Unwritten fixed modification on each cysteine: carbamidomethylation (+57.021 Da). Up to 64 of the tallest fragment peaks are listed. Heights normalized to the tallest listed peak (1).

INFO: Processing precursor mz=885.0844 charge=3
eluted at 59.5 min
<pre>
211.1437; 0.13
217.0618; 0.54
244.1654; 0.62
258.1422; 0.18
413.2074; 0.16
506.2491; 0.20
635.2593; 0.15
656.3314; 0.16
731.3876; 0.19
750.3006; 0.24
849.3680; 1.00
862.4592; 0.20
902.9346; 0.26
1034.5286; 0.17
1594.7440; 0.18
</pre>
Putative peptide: KDEFDDVPLSDTQETAKLDTEEK
Estimated probability: 0.90
Other contenders: none
PTMs: none
Molecular formula: C112H177N27O47
Monoisotopic mass: 2652.2290 Da
Mass error: +0.9 ppm
Matched intensity: 66%
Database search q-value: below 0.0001
Observed mass: 2652.231 Da
Stretches of unproven order: K1-D5, P8-L9, S10-E14, T15-A16, K17-D19, T20-K23
Peak assignments:
<pre>
211.1437; 0.13 <internal PL>
217.0618; 0.54 <none>
244.1654; 0.62 <none>
258.1422; 0.18 <y2-H2O+>
413.2074; 0.16 <internal PLSD>
506.2491; 0.20 <y4+>
635.2593; 0.15 <b5+>
656.3314; 0.16 <none>
731.3876; 0.19 <none>
750.3006; 0.24 <b6+>
849.3680; 1.00 <b7+>
862.4592; 0.20 <y7+>
902.9346; 0.26 <y16++>
1034.5286; 0.17 <y9+>
1594.7440; 0.18 <y14+>
</pre>

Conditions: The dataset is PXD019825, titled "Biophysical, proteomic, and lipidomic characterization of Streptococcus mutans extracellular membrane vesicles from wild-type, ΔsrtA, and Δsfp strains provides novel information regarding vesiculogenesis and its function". Sample from Streptococcus mutans serotype C. Recorded for this sample: material: cytoplasmic membrane; medium: Terleckyj defined medium; genotype: srtA deletion. Digestion of the proteins employed trypsin. What were the spectra measured on? Q Exactive HF.